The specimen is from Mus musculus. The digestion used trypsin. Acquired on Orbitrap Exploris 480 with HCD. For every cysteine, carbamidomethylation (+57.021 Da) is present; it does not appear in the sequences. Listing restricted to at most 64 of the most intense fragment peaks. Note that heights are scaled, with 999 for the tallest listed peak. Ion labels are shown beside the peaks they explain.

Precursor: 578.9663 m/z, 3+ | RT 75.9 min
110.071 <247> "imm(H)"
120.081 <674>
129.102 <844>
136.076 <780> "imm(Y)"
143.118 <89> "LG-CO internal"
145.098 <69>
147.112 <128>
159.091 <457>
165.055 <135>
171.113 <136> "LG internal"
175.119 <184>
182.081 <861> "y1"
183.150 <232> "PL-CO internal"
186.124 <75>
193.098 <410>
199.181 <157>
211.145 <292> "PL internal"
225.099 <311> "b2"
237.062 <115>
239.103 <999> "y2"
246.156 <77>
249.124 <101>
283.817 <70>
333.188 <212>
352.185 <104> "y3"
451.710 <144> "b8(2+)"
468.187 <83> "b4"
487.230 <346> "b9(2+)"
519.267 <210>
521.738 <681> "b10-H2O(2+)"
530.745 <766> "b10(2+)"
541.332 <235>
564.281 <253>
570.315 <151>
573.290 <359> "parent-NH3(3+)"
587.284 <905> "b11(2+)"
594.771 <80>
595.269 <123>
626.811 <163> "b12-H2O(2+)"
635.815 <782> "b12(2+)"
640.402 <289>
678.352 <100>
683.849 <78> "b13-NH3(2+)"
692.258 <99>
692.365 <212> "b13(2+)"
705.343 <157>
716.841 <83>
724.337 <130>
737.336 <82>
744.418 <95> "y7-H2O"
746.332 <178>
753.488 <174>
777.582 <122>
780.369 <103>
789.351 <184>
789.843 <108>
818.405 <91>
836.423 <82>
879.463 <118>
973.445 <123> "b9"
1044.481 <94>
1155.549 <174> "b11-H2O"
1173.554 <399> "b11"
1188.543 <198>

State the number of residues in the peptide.
It contains 16 residues.

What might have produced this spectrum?
#1 SHQDSHPLASLPLLGY (0.99)

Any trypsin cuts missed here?
Zero.

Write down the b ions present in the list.
b2, b4, b8, b9, b10, b11, b12 and b13.

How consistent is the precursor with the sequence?
Compared with the calculated m/z (578.9652), the error amounts to +1.9 ppm.